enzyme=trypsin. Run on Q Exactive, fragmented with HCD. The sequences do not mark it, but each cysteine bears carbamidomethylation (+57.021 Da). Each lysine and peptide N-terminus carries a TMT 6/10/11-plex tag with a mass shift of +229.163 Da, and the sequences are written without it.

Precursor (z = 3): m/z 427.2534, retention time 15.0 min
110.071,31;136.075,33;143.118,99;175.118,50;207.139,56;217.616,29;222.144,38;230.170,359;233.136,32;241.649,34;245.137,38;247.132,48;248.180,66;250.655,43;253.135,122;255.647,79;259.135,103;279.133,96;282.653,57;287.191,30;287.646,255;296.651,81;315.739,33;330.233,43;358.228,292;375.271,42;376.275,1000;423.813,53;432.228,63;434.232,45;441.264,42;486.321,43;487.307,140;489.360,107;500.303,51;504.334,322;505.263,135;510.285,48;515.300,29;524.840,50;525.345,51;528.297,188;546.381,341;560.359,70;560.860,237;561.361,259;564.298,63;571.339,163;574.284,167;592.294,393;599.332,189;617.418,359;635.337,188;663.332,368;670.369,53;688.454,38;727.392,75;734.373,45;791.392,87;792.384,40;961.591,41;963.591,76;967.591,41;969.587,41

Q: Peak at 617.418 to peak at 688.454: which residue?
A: A difference of 71.036 is observed; it matches alanine (A), residue mass 71.037.

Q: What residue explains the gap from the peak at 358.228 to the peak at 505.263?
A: For a gap of 147.035, the match is methionine (M) with oxidation, with residue mass 147.035.

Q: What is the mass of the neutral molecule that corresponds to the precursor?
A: The expression (m/z − 1.00728) × 3 evaluates to 1278.738 Da.

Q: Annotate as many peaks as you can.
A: 230.170 -> whole tag; 330.233 -> a1; 358.228 -> b1; 376.275 -> y1; 441.264 -> b2-CH4SO; 489.360 -> y2; 505.263 -> b2; 528.297 -> b3-CH4SO; 546.381 -> y3; 564.298 -> a3; 574.284 -> b3-H2O; 592.294 -> b3; 599.332 -> b4-CH4SO; 617.418 -> y4; 635.337 -> a4; 663.332 -> b4; 670.369 -> b5-CH4SO; 688.454 -> y5; 727.392 -> b6-CH4SO; 734.373 -> b5; 791.392 -> b6

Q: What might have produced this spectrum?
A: QM(ox)SAAGIK
Probability: 99%

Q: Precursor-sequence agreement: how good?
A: The error is +1.0 ppm relative to the theoretical m/z of 427.2530.

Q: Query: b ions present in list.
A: b1, b2, b3, b4, b5 and b6.

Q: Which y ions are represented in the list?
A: y1, y2, y3, y4 and y5.